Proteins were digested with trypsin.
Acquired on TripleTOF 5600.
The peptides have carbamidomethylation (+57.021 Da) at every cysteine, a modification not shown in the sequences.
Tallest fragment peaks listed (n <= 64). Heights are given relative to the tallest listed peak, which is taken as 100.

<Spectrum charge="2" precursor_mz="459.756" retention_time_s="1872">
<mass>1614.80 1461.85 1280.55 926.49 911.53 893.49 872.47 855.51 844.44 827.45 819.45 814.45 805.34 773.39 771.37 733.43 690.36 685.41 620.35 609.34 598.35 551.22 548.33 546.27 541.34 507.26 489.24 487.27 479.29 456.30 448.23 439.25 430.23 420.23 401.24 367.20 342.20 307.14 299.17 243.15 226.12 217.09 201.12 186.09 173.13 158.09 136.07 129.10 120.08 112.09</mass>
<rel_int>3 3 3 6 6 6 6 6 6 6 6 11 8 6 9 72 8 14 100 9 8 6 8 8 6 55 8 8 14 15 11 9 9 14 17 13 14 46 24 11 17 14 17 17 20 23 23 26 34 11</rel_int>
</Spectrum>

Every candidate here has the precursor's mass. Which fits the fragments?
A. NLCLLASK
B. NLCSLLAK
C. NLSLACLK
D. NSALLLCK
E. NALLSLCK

E; NALLSLCK. How many b and y ions match? 0 for A, 0 for B, 1 for C, 2 for D and 7 for E.

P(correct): 99%
Explained peaks:
| m/z | ion |
|---|---|
| 129.10 | y1-H2O |
| 158.09 | a2 |
| 173.13 | LS-CO internal |
| 186.09 | b2 |
| 201.12 | LS internal |
| 299.17 | b3 |
| 307.14 | y2 |
| 420.23 | y3 |
| 507.26 | y4 |
| 620.35 | y5 |
| 733.43 | y6 |